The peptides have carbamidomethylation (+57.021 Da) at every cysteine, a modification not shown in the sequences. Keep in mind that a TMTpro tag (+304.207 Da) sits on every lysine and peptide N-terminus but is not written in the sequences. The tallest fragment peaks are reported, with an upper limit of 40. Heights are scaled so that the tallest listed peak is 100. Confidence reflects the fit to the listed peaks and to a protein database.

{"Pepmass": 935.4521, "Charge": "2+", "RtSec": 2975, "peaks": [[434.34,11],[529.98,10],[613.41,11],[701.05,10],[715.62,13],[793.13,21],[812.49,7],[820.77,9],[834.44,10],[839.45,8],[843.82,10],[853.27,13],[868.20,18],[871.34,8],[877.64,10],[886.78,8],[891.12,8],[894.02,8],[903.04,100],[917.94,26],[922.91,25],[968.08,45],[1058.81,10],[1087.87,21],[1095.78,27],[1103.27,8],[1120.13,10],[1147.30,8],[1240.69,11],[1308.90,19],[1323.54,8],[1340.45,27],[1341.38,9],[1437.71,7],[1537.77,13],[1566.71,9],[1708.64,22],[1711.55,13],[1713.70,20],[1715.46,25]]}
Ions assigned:
529.98,y4
434.34,b1 +E
853.27,b4 +QYQ
968.08,b5 +D
1340.45,b8 +LQM
1437.71,b9 +P
1566.71,b10 +E
1323.54,b8-17
1341.38,b8 iso1
Best candidate: EQYQDLQMPEER (confident)
PTMs: only the fixed ones; Formula: C73[13C]7H125N19[15N]2O28S; Monoisotopic mass: 1868.8899 Da; Mass error: -0.1 ppm; Explained intensity: 21%; Bond coverage: 6 of 11; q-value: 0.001; Species: Mus musculus

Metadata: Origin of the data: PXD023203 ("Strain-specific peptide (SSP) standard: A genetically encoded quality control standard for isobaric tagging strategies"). Organism(s): Mus musculus. Sample conditions: material: liver; mixed channels: liver from 8 mouse strains (129S1/SvImJ, A/J, C57BL/6J, CAST/EiJ, NOD/ShiLtJ, NZO/HlLtJ, PWK/PhJ, WSB/EiJ). The digest was prepared with trypsin. Acquired on Orbitrap Eclipse with CID. Fragment tolerance: 0.5 m/z.